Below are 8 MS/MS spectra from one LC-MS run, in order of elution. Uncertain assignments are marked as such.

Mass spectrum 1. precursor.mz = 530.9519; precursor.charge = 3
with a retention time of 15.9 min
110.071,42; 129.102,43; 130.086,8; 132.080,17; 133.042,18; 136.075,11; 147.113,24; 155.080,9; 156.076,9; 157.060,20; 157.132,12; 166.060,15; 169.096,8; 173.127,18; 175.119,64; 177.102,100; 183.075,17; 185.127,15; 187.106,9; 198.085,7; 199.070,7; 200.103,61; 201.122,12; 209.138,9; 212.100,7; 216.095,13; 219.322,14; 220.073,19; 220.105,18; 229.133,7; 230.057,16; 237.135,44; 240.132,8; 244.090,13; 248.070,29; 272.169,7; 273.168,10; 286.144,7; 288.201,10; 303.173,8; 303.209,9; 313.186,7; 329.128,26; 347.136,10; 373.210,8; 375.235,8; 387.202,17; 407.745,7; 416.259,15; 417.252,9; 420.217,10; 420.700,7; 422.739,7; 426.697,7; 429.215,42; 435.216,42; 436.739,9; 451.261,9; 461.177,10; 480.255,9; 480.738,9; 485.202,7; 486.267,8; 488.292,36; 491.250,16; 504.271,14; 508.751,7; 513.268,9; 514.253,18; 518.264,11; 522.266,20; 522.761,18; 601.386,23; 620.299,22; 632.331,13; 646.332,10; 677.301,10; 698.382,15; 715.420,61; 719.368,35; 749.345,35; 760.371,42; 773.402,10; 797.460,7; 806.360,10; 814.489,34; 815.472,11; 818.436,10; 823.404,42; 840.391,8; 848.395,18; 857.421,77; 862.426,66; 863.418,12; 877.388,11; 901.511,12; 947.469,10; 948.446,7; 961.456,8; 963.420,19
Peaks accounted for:
110.071 → immonium H
175.119 → y1
375.235 → y3
387.202 → b6²⁺
436.739 → b7²⁺
480.255 → b8²⁺
486.267 → y4-H2O
504.271 → y4
632.331 → y5
719.368 → y6
773.402 → b6
818.436 → y7
947.469 → y8
Candidate: HKH[Carbamidomethyl]IAEVSQEVTR
P(correct): 15%
Next best: H[Carbamidomethyl]KHIAEVSQEVTR [10%]; HK[Carbamidomethyl]HIAEVSQEVTR [5%]
The site of the modification is ambiguous.
Observed mass: 1589.834 Da

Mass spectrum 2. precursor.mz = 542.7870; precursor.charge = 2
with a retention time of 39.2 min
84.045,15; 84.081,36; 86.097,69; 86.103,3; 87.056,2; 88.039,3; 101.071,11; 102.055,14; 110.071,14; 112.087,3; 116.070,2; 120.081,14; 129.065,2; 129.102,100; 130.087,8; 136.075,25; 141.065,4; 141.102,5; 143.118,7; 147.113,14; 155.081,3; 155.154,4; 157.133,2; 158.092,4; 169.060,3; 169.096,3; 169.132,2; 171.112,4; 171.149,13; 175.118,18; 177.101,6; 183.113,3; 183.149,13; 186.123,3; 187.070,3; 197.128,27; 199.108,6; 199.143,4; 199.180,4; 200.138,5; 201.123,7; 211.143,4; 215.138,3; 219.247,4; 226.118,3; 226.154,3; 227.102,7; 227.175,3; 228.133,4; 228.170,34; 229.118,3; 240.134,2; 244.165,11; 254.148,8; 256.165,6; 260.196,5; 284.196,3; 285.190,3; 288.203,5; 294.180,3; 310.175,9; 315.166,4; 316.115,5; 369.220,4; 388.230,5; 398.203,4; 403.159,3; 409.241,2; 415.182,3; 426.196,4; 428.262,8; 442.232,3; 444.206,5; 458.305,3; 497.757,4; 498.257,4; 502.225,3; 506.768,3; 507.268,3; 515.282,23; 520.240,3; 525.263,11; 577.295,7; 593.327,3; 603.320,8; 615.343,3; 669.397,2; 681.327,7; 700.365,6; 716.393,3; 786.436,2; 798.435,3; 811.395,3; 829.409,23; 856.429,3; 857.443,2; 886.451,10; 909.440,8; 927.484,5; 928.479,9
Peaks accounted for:
84.045 → immonium E-H2O
84.081 → immonium K-NH3
102.055 → immonium E
120.081 → immonium F
129.102 → a1
130.087 → y1-NH3
136.075 → immonium Y
147.113 → y1
228.170 → a2
256.165 → b2
310.175 → y2
409.241 → y3
442.232 → b4
700.365 → y6
811.395 → y7-H2O
829.409 → y7
928.479 → y8
Candidate: [Carbamidomethyl]-VVEGSFVYK
P(correct): 75%
Observed mass: 1083.559 Da

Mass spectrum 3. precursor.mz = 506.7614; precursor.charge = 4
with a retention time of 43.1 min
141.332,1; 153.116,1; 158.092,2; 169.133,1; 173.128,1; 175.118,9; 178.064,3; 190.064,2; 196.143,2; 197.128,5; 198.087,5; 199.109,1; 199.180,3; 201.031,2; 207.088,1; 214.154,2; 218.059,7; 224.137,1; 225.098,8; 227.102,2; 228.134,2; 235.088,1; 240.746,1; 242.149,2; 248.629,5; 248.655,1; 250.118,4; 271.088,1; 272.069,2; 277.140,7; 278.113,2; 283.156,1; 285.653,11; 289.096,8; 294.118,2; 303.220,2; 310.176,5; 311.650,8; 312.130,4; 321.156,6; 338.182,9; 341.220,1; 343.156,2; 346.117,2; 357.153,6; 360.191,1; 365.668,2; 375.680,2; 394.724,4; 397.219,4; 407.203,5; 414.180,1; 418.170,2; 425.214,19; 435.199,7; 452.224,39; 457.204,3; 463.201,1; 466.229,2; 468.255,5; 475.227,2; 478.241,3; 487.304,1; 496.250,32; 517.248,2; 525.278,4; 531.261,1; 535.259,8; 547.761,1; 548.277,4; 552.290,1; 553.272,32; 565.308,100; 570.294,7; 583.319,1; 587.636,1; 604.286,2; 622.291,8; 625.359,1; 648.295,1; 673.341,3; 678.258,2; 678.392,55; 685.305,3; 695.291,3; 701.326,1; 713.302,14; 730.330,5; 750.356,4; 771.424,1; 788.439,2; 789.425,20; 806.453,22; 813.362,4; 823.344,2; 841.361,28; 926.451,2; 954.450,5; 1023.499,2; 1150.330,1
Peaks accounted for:
158.092 → b3²⁺
175.118 → y1
311.650 → b6²⁺
452.224 → y7²⁺
478.241 → b4
517.248 → b5-H2O
525.278 → b10²⁺
531.261 → y9²⁺
535.259 → b5
570.294 → y15³⁺
604.286 → b6-H2O
622.291 → b6
Candidate: ARSYGSLVQSAC[Carbamidomethyl]SPVRER picked at isotope +1
P(correct): 60%
Observed mass: 2023.016 Da (M+1 peak)

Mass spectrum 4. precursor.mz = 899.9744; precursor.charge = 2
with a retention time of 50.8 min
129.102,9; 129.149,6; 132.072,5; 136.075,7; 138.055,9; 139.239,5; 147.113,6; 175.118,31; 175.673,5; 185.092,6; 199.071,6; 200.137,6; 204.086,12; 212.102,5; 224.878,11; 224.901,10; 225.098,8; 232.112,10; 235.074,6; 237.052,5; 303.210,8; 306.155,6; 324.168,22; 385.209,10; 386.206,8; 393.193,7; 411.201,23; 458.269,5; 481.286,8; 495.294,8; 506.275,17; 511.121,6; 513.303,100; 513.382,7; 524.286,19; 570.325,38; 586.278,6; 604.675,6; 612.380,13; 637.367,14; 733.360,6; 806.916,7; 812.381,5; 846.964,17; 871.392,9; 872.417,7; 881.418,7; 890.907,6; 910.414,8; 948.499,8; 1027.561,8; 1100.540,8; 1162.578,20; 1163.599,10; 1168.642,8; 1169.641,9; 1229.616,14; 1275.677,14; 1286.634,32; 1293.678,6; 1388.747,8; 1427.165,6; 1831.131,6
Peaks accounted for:
129.102 → y1-H2O
147.113 → y1
225.098 → internal-HS
306.155 → b3-H2O
324.168 → b3
393.193 → b4-H2O
411.201 → b4
495.294 → y5-H2O
506.275 → b5-H2O
513.303 → y5
524.286 → b5
637.367 → b6
806.916 → y14²⁺
1162.578 → y10
1275.677 → y11
1286.634 → b11
1388.747 → y12
Candidate: SVHSLISDFK[Carbamidomethyl]DPPTAK
P(correct): 20%
Next best: SVHSLISD[Carbamidomethyl]FKDPPTAK [10%]; SVHSLISDFKD[Carbamidomethyl]PPTAK [10%]
The site of the modification is ambiguous.
Observed mass: 1797.934 Da

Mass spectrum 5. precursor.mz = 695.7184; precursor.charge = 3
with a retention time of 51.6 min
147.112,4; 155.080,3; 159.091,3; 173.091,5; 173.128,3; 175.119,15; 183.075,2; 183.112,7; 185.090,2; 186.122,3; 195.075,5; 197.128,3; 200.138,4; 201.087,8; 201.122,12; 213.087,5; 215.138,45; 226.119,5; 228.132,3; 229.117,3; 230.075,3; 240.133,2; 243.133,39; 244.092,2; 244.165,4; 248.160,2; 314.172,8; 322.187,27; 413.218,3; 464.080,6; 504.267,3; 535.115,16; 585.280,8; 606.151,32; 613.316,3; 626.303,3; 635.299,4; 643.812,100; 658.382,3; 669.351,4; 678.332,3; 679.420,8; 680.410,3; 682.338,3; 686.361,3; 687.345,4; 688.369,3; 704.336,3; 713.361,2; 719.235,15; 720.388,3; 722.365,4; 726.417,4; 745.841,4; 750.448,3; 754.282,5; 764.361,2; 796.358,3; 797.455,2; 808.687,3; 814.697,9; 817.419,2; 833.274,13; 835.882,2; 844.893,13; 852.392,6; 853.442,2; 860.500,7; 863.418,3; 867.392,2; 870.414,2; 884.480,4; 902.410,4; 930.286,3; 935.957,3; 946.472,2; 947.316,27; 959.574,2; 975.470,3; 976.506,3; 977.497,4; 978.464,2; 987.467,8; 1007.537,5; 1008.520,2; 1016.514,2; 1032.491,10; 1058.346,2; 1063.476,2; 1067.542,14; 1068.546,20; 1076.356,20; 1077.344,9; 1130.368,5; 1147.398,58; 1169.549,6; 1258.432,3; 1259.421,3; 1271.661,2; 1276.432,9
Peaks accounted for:
147.112 → y1
185.090 → b3-NH3²⁺
186.122 → b1
240.133 → b2-NH3
248.160 → y2
613.316 → b11²⁺
669.351 → b6
713.361 → b13²⁺
797.455 → b7
860.500 → y8
959.574 → y9
1271.661 → y12-NH3
Candidate: [Carbamidomethyl]-KAESPVKEEAVAEVVTITK
P(correct): 25%
Next best: K[Carbamidomethyl]AESPVKEEAVAEVVTITK [10%]
The site of the modification is ambiguous.
Observed mass: 2084.133 Da

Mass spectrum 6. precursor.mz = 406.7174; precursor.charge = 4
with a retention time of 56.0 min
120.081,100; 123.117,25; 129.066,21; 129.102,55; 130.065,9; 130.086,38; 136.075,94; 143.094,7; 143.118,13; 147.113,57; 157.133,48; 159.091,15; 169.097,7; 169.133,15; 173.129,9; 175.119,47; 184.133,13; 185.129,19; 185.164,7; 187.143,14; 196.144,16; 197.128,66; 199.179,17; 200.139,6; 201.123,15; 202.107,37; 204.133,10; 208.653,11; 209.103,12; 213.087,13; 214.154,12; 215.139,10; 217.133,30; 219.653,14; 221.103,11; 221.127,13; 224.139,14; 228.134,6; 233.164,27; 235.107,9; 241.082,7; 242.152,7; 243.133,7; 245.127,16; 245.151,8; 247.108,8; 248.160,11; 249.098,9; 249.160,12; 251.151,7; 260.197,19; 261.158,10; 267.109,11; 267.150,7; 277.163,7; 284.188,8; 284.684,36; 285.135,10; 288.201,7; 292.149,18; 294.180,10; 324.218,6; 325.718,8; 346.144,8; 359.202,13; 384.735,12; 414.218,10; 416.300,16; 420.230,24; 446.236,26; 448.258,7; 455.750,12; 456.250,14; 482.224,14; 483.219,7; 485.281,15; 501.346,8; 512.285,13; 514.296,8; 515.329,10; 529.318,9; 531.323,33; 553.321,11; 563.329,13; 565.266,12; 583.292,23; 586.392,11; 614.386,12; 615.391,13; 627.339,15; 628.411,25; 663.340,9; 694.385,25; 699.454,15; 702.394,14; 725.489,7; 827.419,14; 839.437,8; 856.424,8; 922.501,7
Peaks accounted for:
120.081 → immonium F
129.102 → y1-H2O
130.086 → y1-NH3
147.113 → y1
214.154 → a2
224.139 → b2-H2O
242.152 → b2
248.160 → y2
420.230 → y6²⁺
455.750 → y7²⁺
482.224 → b4-H2O
512.285 → y8²⁺
627.339 → y10²⁺
702.394 → y5
839.437 → y6
Candidate: QIEETLAHFH[Carbamidomethyl]LTK
P(correct): 70%
Observed mass: 1622.840 Da

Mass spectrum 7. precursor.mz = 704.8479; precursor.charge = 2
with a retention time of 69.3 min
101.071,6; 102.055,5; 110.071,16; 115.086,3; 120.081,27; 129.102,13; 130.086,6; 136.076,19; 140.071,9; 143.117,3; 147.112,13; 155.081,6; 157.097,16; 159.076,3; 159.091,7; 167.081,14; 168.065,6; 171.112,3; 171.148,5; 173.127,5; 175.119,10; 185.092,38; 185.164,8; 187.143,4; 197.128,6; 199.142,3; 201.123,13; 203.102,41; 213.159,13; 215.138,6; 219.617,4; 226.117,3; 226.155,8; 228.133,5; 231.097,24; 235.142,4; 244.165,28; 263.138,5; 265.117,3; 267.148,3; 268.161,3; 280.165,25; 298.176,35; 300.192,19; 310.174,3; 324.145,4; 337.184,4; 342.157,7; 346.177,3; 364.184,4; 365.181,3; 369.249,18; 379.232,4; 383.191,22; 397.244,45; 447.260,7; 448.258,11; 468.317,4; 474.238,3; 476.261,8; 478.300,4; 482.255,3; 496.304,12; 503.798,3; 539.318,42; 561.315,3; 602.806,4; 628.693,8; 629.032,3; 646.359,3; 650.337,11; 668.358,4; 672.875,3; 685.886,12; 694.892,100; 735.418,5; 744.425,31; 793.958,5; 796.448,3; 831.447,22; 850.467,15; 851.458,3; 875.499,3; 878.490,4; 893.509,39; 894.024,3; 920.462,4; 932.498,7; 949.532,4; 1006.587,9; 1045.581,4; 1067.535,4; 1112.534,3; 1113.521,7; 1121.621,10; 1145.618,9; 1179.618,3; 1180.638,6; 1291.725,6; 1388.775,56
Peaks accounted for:
102.055 → immonium E
110.071 → immonium H
120.081 → immonium F
129.102 → y1-H2O
130.086 → y1-NH3
147.112 → y1
324.145 → b3-H2O
342.157 → b3
448.258 → y4
602.806 → y10²⁺
920.462 → y8
1067.535 → y9
Candidate: GFHFEETLPGFK
P(correct): 30%
Observed mass: 1407.681 Da

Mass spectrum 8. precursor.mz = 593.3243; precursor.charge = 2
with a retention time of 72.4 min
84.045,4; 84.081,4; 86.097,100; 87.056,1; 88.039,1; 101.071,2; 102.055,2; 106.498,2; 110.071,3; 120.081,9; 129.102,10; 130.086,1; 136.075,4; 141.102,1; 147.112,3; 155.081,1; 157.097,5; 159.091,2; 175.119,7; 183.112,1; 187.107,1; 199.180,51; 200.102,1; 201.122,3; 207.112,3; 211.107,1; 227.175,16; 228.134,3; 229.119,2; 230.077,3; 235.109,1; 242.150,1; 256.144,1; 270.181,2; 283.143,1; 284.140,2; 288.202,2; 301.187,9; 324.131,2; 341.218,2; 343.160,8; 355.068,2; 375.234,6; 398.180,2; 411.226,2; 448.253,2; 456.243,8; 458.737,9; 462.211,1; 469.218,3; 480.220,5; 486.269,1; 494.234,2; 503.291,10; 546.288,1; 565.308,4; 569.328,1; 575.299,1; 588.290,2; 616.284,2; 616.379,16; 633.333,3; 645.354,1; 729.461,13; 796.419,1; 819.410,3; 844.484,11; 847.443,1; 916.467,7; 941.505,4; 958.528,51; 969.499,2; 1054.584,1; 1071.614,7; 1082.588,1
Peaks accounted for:
84.081 → immonium K-NH3
86.097 → immonium L/I
87.056 → immonium N
120.081 → immonium F
129.102 → a2
130.086 → y1-NH3
147.112 → y1
157.097 → b2
159.091 → immonium W
187.107 → y2-NH3
270.181 → b3
301.187 → y3
398.180 → internal-PWN
448.253 → y4
458.737 → y8²⁺
469.218 → internal-PWNA
616.284 → internal-PWNAF
633.333 → y6
819.410 → y7
916.467 → y8
Candidate: GVLPWNAFPGK
P(correct): 85%
Calculated monoisotopic mass: 1184.6342 Da
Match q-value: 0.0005
Observed mass: 1184.634 Da
Termini: one end was not made by the enzyme
Order not fixed by the main ion series: G1-V2, N6-A7, P9-G10

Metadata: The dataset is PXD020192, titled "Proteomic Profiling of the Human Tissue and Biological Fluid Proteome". Sample source (organism): Homo sapiens. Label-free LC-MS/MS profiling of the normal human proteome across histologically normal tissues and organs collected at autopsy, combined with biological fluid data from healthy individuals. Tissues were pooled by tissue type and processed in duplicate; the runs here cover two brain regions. Recorded for this sample: material: frontal cortex; clinical group: normal. Digest: trypsin. MS instrument: Q Exactive HF | fragmentation: HCD.